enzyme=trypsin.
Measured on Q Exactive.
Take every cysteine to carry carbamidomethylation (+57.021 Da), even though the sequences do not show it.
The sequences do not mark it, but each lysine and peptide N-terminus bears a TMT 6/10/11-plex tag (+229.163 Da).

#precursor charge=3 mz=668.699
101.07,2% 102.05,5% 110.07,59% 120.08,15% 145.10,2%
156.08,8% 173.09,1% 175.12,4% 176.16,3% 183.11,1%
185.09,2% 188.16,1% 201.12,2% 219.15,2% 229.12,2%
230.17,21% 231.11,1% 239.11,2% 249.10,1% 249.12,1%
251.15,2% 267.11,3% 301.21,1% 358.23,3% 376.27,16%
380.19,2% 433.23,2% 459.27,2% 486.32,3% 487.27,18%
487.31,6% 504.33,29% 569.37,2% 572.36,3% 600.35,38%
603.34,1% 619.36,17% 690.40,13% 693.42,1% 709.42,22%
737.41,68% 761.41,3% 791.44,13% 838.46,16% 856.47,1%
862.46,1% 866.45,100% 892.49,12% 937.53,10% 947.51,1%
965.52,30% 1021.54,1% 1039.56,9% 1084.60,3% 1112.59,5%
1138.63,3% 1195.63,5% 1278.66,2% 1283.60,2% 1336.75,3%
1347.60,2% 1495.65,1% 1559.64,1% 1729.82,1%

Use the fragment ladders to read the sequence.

The precursor m/z of 668.699 at charge 3+ translates to a neutral mass of 2003.075 Da.

y series (read from the C-terminus; start 19.018, water plus a proton):
y1 376.27: +357.25 = K(+229.16)
y2 504.33: +128.06 = Q
y3 619.36: +115.03 = D
y4 690.40: +71.04 = A
y5 791.44: +101.04 = T
y6 892.49: +101.05 = T
y7 1039.56: +147.07 = F
y8 1138.63: +99.07 = V
Last y ion to whole peptide (MH+): 865.45 = an unread stretch

Starting from a proton (1.007), the b series reads from the N-terminus:
b1 358.23: +357.22 = Q with the terminal +229.16
b2 487.27: +129.04 = E
b3 600.35: +113.08 = L/I
b4 737.41: +137.06 = H
b5 866.45: +129.04 = E
b6 965.52: +99.07 = V
b7 1112.59: +147.07 = F

Peptide matched to the spectrum: QELHEVFTTADQK, computed mass 2003.073 Da. The masses do not tell L from I, so that choice is not read from the ladders.

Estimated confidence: 99%
Assigned peaks: 101.07 imm Q; 102.05 imm E; 110.07 imm H; 120.08 imm F; 145.10 int(TA-CO); 173.09 int(TA); 201.12 int(EV-CO); 229.12 int(EV); 230.17 tag ion; 231.11 int(FT-H2O); 239.11 int(HE-CO); 249.10 int(HE-H2O); 249.12 int(FT); 251.15 int(LH); 267.11 int(HE); 358.23 b1; 376.27 y1; 380.19 int(ELH); 459.27 a2; 486.32 y2-H2O; 487.27 b2; 487.31 y2-NH3; 504.33 y2; 572.36 a3; 600.35 b3; 619.36 y3; 690.40 y4; 709.42 a4; 737.41 b4; 791.44 y5; 838.46 a5; 866.45 b5; 892.49 y6; 937.53 a6; 947.51 b6-H2O; 965.52 b6; 1021.54 y7-H2O; 1039.56 y7; 1084.60 a7; 1112.59 b7; 1138.63 y8; 1195.63 b8-H2O